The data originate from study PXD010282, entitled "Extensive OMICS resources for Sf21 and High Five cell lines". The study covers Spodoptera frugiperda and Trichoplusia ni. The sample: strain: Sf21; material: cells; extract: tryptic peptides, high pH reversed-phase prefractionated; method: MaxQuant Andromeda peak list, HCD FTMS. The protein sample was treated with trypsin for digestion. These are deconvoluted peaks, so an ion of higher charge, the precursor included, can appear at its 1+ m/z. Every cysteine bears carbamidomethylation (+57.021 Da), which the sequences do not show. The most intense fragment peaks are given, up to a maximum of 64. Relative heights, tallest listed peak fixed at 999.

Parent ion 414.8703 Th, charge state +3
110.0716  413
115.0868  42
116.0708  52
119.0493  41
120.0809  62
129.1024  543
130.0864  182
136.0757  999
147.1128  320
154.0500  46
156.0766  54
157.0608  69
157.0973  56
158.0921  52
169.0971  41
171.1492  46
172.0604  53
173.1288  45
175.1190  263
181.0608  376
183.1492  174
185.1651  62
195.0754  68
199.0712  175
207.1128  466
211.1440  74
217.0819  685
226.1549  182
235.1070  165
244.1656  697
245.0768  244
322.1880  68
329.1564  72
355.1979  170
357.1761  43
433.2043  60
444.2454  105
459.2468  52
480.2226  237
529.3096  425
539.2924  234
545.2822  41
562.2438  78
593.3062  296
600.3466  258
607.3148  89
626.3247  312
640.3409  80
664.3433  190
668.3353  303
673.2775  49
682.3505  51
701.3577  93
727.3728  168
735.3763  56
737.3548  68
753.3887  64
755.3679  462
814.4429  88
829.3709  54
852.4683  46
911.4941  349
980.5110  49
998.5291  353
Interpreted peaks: 147.1128 -> y1 +K, 244.1656 -> y2 +P, 701.3577 -> y6, 814.4429 -> y7 +L, 911.4941 -> y8 +P, 998.5291 -> y9 +S, 245.0768 -> b2 +DE, 755.3679 -> b7, 129.1024 -> y1-H2O, 130.0864 -> y1-NH3, 226.1549 -> y2-H2O, 355.1979 -> y3-H2O, 980.5110 -> y9-H2O, 737.3548 -> b7-H2O, 217.0819 -> a2, 727.3728 -> a7, 329.1564 -> int RGD, 539.2924 -> int PLRGD, 668.3353 -> int PLRGDE
Candidates, best first:
1) DESPLRGDEPK (confidence 99%)
Mods: none
Chemical formula: C51H83N15O21
Monoisotopic mass: 1241.5888 Da
Error: +0.2 ppm
Measured neutral mass: 1241.589 Da